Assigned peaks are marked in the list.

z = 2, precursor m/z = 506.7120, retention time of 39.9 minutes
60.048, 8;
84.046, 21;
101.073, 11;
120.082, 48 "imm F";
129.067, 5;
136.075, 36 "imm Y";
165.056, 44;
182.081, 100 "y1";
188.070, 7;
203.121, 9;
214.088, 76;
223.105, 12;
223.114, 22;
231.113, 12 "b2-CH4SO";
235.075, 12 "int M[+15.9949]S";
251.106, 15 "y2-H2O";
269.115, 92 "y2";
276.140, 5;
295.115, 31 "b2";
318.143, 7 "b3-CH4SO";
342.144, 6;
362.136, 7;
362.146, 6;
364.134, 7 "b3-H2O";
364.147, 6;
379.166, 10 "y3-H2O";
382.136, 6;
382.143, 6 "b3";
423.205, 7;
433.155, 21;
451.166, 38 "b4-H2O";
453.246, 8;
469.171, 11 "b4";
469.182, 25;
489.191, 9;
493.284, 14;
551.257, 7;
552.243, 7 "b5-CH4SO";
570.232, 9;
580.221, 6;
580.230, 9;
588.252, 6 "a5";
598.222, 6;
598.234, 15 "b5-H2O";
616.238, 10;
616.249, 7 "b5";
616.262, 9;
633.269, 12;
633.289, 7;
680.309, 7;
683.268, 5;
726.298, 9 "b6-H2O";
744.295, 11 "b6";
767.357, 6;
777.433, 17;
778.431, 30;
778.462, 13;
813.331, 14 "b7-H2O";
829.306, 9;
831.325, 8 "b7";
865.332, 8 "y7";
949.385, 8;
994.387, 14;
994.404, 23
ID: FM[+15.9949]SSFQSY
Assignment confidence: 99%
Also possible: none close
Modified residues: oxidation on M2
Molecular formula: C46H61N9O15S
Mass error: +8.5 ppm
Bond coverage: 7 of 7
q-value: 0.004
Order not fixed by the main ion series: none

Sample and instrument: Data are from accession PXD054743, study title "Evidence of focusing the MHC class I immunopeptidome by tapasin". The biological source of the sample is Homo sapiens. Recorded for this sample: strain: LCL 721.220; material: B-lymphoblast cell line; genotype: HLA-B*44:02 with tapasin; extract: MHC class I immunoaffinity purified peptides, acid eluted; fraction: 7. Protease treatment was omitted before the peptides were measured. Tandem mass spectra were obtained on TripleTOF 5600.